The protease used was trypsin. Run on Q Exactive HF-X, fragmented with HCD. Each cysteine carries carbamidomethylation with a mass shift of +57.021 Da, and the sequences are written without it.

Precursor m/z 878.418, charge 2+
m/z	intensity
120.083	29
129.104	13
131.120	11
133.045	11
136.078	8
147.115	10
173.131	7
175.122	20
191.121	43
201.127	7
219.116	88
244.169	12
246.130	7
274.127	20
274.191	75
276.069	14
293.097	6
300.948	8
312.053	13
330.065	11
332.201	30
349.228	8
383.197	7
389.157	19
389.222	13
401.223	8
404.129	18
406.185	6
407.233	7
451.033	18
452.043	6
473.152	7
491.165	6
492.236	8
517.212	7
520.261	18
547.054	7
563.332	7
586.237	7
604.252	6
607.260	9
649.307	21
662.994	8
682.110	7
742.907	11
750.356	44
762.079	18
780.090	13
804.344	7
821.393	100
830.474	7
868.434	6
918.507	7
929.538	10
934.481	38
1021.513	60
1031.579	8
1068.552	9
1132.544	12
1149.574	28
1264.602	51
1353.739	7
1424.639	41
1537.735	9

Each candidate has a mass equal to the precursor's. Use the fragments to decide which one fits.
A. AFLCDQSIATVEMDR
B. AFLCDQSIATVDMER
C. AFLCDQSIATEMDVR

C

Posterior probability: 99%
Matched peaks: immonium F (120.083); immonium C(cam) (133.045); internal-SI-CO (173.131); y1 (175.122); a2 (191.121); internal-SI (201.127); b2 (219.116); internal-LC-CO (246.130); internal-LC (274.127); y2 (274.191); internal-CD (276.069); b3 (332.201); internal-LCD (389.157); y3 (389.222); internal-CDQ (404.129); internal-CDQS (491.165); b4 (492.236); internal-LCDQ (517.212); y4 (520.261); b5 (607.260); y5 (649.307); y6 (750.356); b7-H2O (804.344); y7 (821.393); y8 (934.481); y9 (1021.513); y10-NH3 (1132.544); y10 (1149.574); y11 (1264.602); y12 (1424.639)